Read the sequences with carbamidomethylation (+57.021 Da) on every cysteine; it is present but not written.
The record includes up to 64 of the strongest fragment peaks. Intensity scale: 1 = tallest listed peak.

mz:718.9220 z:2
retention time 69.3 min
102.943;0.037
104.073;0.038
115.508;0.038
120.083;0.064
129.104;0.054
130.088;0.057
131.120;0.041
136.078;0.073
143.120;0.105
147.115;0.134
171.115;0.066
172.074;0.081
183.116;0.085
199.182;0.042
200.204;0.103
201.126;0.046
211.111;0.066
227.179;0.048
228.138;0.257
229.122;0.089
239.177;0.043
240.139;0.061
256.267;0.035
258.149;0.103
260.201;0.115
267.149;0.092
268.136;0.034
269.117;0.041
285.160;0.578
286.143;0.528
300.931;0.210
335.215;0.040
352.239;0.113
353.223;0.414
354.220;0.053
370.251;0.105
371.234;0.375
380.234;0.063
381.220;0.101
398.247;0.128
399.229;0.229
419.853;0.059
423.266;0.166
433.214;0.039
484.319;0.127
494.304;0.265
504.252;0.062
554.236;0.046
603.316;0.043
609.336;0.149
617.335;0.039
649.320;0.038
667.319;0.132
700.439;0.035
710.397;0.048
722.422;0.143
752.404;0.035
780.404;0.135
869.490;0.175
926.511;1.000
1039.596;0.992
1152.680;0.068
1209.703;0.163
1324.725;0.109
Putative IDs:
1. LNGILGFIDAYIK 99%
Explained intensity: 61% | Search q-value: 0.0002 | Protein match: DNA topoisomerase 4 subunit A (parC, A0A1D2L5Y2) | Species: Brochothrix thermosphacta | Observed mass: 1435.829 Da
Annotation:
ion	m/z
y1	147.115
y2	260.201
y3	423.266
y4	494.304
y5	609.336
y6	722.422
y7	869.490
y8	926.511
y9	1039.596
y10	1152.680
y11	1209.703
b2	228.138
b3	285.160
b4	398.247
y1-H2O	129.104
y1-NH3	130.088
b2-NH3	211.111
b3-H2O	267.149
b3-NH3	268.136
b4-H2O	380.234
b4-NH3	381.220
a4	370.251
int(GI-CO)	143.120
int(GI)	171.115
int(NG)	172.074
int(IL-CO)	199.182
int(ID-CO)	201.126
int(IL)	227.179
int(ID)	229.122
int(GFID)	433.214
F immonium	120.083
Y immonium	136.078

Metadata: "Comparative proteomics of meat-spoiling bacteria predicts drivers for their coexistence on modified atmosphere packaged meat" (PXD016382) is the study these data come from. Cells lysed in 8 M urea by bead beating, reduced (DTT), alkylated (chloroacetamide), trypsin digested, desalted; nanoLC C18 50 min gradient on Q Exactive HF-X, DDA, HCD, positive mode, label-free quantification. Sample conditions: material: bacterial cells; medium: meat simulation medium; time: exponential growth phase. Digestion was done with trypsin. Acquisition details: instrument Q Exactive HF-X, fragmentation HCD.